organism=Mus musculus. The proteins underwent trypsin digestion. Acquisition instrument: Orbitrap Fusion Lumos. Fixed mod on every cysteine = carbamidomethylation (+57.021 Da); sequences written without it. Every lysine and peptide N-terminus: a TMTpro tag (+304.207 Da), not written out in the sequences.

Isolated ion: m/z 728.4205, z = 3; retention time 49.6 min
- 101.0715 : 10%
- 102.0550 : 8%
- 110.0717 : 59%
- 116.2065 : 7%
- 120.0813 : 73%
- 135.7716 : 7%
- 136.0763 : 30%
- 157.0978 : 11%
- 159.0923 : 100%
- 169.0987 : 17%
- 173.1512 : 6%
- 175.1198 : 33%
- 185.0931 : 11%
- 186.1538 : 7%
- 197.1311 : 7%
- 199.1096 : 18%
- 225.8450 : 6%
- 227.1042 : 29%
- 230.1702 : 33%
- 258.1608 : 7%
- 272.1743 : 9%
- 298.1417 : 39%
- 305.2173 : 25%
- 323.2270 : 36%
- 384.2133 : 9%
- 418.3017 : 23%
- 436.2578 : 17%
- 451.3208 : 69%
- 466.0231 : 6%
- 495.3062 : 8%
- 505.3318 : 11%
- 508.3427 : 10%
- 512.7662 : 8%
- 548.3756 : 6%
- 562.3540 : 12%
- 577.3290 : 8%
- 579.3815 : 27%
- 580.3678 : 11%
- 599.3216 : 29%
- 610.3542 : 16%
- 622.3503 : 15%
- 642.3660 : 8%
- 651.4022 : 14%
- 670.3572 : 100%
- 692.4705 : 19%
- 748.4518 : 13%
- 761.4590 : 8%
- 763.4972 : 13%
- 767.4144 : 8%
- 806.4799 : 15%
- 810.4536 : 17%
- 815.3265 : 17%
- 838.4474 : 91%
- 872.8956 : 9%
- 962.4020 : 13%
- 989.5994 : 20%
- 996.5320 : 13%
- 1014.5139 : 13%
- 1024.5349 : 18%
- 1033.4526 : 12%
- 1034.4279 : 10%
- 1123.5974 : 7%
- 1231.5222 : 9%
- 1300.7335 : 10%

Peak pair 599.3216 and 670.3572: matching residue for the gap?
The gap comes to 71.0356. The residue that fits is alanine (A), residue mass 71.0371.

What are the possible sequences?
MYAPAWVAPEALQK
Confidence: 0.90

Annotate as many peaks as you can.
101.0715: imm(Q) | 102.0550: imm(E) | 136.0763: imm(Y) | 159.0923: imm(W) | 169.0987: int AP | 199.1096: int PE-CO | 227.1042: int PE | 298.1417: int APE | 305.2173: whole tag | 436.2578: b1 | 451.3208: y1 | 495.3062: y6^2+ | 562.3540: y2-NH3 | 579.3815: y2 | 599.3216: b2 | 642.3660: a3 | 670.3572: b3 | 692.4705: y3 | 763.4972: y4 | 767.4144: b4 | 810.4536: a5 | 838.4474: b5 | 989.5994: y6 | 996.5320: a6 | 1024.5349: b6 | 1123.5974: b7

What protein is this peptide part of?
Scaffold protein ILK (Ilk, O55222), residues 350 to 363.

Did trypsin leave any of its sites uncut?
None.